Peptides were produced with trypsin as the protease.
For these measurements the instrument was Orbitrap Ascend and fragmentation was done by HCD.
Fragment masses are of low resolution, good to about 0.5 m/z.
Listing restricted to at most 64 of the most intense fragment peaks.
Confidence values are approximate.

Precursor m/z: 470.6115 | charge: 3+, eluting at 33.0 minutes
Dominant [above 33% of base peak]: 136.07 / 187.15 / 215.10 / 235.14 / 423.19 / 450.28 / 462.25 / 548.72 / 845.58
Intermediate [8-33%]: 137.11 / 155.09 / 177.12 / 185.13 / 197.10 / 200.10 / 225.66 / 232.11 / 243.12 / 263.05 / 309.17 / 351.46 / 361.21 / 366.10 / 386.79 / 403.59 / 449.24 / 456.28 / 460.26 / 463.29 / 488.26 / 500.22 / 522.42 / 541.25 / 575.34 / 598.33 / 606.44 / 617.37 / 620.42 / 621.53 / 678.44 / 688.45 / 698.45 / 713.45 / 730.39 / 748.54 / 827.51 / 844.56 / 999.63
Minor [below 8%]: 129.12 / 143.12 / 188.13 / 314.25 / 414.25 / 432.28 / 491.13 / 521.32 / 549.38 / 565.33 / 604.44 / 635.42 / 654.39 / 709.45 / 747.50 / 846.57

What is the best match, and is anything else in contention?
TLVPGPPGSSR[Label:13C(6)15N(4)]PVK[Label:13C(6)15N(2)] (confidence 0.99)

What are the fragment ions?
155.09,y1 +K[Label:13C(6)15N(2)]
604.44,y5
748.54,y7 +GS
845.58,y8 +P
423.19,y8^2
999.63,y10 +GP
500.22,y10^2
548.72,y11^2 +P
598.33,y12^2 +V
215.10,b2 +TL
314.25,b3 +V
565.33,b6 +PGP
827.51,y8-H2O
414.25,y8-H2O^2
450.28,b5-H2O
521.32,b11-H2O^2
187.15,a2
351.46,b8-H2O^2 or y3
846.57,y8 isotope

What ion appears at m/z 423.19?
m/z: 423.19 | Ion: y8^2 | Description: the last 8 residues (PGSSRPVK), charge 2+

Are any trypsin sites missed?
No, none.